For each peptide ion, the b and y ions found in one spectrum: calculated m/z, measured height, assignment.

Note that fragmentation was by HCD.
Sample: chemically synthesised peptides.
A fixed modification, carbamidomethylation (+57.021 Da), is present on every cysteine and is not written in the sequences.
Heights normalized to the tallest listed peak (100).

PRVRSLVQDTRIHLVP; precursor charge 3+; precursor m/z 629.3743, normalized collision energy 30
116.071 66 y1
215.139 18 y2
526.304 100 b9++
779.950 15 b13++
835.515 30 y7
836.492 43 b14++
886.026 52 b15++

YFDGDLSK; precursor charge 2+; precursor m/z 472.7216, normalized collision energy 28
147.113 3 y1
234.145 12 y2
311.139 12 b2
317.656 1 y6++
347.229 9 y3
391.190 2 y7++
426.166 3 b3
462.256 1 y4
519.277 21 y5
634.304 100 y6
711.298 1 b6
781.373 44 y7

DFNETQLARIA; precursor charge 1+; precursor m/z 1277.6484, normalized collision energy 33
203.139 2 y2
263.103 6 b2
359.240 8 y3
377.146 11 b3
430.277 8 y4
506.188 22 b4
543.361 8 y5
607.236 17 b5
671.420 9 y6
735.294 15 b6
772.468 52 y7
848.378 17 b7
901.510 5 y8
919.416 7 b8
1015.553 5 y9
1075.517 32 b9
1162.621 100 y10
1188.601 9 b10

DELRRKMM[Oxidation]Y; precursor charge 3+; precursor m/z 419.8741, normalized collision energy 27
182.081 89 y1
245.077 13 b2
329.117 8 y2
399.733 20 b6++
465.253 29 b7++
507.273 64 y7++
538.771 100 b8++
571.794 8 y8++

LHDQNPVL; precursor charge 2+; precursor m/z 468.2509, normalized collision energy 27
132.102 12 y1
231.170 4 y2
251.150 1 b2
304.643 9 b5++
328.223 3 y3
353.169 32 b6++
366.177 1 b3
402.704 2 b7++
494.236 1 b4
608.279 100 b5
705.331 2 b6
804.400 5 b7